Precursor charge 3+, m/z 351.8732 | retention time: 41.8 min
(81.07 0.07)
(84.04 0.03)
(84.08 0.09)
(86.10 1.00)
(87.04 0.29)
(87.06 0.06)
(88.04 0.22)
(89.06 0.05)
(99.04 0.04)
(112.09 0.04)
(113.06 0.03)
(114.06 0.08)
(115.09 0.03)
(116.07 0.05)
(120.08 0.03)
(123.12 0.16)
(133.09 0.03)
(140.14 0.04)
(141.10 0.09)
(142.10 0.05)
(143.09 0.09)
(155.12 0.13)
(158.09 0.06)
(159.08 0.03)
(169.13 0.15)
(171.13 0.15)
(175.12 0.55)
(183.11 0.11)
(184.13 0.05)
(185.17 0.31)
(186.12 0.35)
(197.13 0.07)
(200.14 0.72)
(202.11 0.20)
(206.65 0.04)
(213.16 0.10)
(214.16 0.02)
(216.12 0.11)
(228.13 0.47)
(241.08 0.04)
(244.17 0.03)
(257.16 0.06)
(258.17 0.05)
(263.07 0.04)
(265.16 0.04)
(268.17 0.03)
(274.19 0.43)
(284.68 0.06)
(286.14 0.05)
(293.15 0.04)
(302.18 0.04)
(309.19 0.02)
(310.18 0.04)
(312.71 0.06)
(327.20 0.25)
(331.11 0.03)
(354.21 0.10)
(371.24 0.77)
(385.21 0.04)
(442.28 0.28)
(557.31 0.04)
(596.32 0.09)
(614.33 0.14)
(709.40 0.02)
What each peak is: y1 +R at 175.12; y2 +V at 274.19; y3 +P at 371.24; y3++ at 186.12; y4 +A at 442.28; y5 +D at 557.31; y6 +G at 614.33; b2 +NI at 228.13; b3 +V at 327.20; y1-NH3 at 158.09; y2-NH3 at 257.16; y3-NH3 at 354.21; y6-H2O at 596.32; y7-H2O at 709.40; b3-H2O at 309.19; b3-NH3 at 310.18; a1 at 87.06; a2 at 200.14; internal-PV-CO at 169.13; internal-IV-CO at 185.17; internal-PV at 197.13; internal-IV at 213.16; internal-APV at 268.17; internal-IGD at 286.14; internal-VIGD at 385.21; immonium L/I at 86.10; immonium D at 88.04; immonium R-NH3 at 112.09
Best candidate: NIVIGDAPVR
Certainty: 99%
Precursor error: -0.1 ppm
Bonds covered: 8 of 9

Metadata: In terms of species, the sample is from Arabidopsis thaliana. Conditions of this sample: strain: Col-0; genotype: wild type; extract: heat-stable protein fraction. The digestion used trypsin. Fragmentation was carried out by HCD, with Q Exactive HF as the instrument.